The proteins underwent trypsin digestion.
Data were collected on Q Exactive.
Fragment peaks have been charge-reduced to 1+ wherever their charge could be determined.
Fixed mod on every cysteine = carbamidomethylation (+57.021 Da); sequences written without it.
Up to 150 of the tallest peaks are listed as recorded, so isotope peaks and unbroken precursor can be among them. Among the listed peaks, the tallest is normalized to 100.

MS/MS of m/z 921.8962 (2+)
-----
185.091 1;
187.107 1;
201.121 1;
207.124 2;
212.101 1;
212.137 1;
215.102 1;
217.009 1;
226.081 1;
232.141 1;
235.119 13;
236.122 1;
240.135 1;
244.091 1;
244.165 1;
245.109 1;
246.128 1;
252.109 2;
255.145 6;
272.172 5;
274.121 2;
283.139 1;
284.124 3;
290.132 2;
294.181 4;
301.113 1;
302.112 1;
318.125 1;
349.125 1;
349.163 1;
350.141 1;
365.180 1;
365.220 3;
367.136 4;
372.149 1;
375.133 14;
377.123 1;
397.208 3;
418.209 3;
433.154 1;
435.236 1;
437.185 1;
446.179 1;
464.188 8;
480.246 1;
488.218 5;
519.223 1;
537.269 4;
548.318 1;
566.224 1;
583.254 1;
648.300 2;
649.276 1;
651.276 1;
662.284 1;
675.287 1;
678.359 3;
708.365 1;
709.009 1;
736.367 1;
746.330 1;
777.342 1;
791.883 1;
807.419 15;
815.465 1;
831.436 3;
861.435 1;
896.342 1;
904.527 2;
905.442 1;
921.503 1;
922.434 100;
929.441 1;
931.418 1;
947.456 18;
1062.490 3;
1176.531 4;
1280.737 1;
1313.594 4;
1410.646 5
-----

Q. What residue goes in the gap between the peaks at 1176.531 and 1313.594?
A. They sit 137.063 apart, and that matches histidine (H) (residue mass 137.059).

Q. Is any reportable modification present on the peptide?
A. None.

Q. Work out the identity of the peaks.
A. {"294.181": "y2", "365.220": "y3", "480.246": "y4", "537.269": "y5", "736.367": "y7", "947.456": "y9", "1062.490": "y10", "1176.531": "y11", "1313.594": "y12", "1410.646": "y13", "318.125": "b2", "433.154": "b3", "896.342": "b7", "648.300": "y6-NH3", "929.441": "y9-H2O", "290.132": "a2", "283.139": "internal PNA", "301.113": "internal QGD", "349.163": "internal PHN", "367.136": "internal HND", "464.188": "internal DPHN", "675.287": "internal PHNDPN"}

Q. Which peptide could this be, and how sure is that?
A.
- MWDPHNDPNAQGDAFK [99%]

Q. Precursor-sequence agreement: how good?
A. m/z calculated: 921.8968. Resulting error: -0.7 ppm.

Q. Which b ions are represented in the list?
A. b2, b3 and b7.

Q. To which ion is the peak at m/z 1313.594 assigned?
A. Assignment for m/z 1313.594: y12, i.e. the last 12 residues (HNDPNAQGDAFK), charge 1+.